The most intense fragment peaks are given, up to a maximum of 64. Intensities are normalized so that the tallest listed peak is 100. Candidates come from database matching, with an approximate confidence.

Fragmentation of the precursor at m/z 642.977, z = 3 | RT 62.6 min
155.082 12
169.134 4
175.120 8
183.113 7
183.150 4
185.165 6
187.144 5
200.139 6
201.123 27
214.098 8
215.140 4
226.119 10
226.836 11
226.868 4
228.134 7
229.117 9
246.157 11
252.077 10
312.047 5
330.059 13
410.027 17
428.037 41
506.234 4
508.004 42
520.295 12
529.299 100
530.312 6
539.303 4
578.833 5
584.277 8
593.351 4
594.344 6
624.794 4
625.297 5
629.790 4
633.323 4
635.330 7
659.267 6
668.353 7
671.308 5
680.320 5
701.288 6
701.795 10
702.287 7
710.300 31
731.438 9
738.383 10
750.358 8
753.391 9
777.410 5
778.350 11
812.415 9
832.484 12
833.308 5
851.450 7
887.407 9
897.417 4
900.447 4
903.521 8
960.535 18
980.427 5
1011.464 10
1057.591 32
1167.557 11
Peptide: DLTTDTIGVNNDGHLDAR (prob. 90%)
Matched intensity: 14%
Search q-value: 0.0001
Precursor neutral mass: 1925.909 Da
Matched peaks: a(2) at 201.123, y(2) at 246.157, y(11) at 1167.557, y(9) at 1011.464, b(2) at 229.117, y(1) at 175.120, y(11)++ at 584.277, y(6) at 668.353, y(8) at 897.417, y(9)++ at 506.234

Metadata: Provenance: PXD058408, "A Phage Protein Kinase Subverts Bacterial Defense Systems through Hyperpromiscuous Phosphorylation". The sample comes from Escherichia coli. The sample: material: cells. The digesting enzyme was trypsin. Fragmentation method: HCD.